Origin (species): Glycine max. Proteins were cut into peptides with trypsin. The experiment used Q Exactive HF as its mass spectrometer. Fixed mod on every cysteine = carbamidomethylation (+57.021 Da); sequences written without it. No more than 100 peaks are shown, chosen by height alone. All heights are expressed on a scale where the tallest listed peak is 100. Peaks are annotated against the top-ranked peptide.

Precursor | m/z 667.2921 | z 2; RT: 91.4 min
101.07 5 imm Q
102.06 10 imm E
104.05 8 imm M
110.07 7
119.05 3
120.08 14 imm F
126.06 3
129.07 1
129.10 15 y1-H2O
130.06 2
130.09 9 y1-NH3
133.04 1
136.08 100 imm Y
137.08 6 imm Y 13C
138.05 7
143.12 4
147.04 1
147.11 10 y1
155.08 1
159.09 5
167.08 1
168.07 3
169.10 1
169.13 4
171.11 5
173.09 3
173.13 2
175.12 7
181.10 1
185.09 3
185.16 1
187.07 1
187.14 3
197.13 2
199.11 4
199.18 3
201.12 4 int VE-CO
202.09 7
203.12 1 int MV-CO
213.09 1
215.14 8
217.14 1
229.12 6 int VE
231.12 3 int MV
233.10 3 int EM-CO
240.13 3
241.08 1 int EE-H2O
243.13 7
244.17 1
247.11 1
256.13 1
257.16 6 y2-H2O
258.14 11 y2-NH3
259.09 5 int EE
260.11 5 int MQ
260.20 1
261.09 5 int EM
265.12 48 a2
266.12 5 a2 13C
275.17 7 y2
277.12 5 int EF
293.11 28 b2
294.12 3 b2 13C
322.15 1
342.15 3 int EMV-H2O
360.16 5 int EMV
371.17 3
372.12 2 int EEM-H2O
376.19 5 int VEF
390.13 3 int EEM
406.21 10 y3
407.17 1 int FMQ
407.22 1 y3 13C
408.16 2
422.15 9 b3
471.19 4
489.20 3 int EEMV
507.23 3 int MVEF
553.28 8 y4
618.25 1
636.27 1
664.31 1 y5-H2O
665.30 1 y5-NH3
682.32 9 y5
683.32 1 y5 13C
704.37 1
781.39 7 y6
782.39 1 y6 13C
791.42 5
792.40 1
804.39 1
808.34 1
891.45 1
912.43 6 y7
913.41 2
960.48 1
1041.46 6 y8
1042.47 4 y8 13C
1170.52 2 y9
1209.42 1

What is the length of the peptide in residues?
Length: 10 residues.

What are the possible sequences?
YEEMVEFMQK
How sure: almost certain, 99%

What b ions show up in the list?
b2 and b3.

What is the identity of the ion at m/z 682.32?
m/z 682.32, ion y5, the last 5 residues (EFMQK), charge 1+.

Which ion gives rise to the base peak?
It is imm Y at m/z 136.08: the immonium ion of tyrosine.